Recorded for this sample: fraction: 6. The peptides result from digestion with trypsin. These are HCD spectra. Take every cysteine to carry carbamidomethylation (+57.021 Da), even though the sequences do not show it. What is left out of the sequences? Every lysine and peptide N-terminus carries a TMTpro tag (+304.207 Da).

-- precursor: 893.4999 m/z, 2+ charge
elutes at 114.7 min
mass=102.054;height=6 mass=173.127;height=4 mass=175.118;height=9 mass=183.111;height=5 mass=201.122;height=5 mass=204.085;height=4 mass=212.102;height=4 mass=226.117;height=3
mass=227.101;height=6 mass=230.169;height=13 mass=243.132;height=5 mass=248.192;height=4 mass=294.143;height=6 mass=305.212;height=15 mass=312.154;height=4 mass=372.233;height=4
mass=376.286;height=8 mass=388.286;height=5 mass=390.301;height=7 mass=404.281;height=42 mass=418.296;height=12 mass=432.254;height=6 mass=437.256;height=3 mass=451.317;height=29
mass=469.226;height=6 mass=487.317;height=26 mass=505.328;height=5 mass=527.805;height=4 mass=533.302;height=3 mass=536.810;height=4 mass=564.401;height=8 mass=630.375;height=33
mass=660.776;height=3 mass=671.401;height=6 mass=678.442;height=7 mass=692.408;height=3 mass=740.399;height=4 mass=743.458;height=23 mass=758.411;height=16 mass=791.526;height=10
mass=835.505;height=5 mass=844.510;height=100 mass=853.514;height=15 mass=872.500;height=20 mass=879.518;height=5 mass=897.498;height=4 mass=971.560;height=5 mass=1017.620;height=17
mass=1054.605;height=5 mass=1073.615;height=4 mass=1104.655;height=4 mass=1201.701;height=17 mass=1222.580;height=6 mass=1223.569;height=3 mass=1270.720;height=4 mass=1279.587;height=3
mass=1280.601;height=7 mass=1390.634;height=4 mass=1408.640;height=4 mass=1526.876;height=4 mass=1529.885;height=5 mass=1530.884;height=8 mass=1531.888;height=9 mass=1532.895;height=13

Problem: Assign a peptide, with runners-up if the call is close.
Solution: IS(ph)PSPELNLK
Match confidence: 95%
Also possible: none in contention

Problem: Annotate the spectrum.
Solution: 844.51: parent-H3PO4++, 451.32: y1, 487.32: b2-H3PO4, 1017.62: y6, 1201.70: y8, 305.21: tag ion, 418.30: b1, 791.53: y4, 564.40: y2, 678.44: y3, 390.30: a1, 102.05: imm E, 671.40: b4-H3PO4, 227.10: int. PE, 243.13: int. EL, 1270.72: y9-H3PO4, 1104.66: y7, 897.50: b6-H3PO4

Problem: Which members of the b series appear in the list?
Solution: b1.

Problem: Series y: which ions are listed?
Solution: y1, y2, y3, y4, y6, y7 and y8.

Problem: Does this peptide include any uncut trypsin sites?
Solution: Count: 0.

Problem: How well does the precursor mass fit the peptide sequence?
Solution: Since the calculated m/z is 893.5040, the error works out to -4.6 ppm.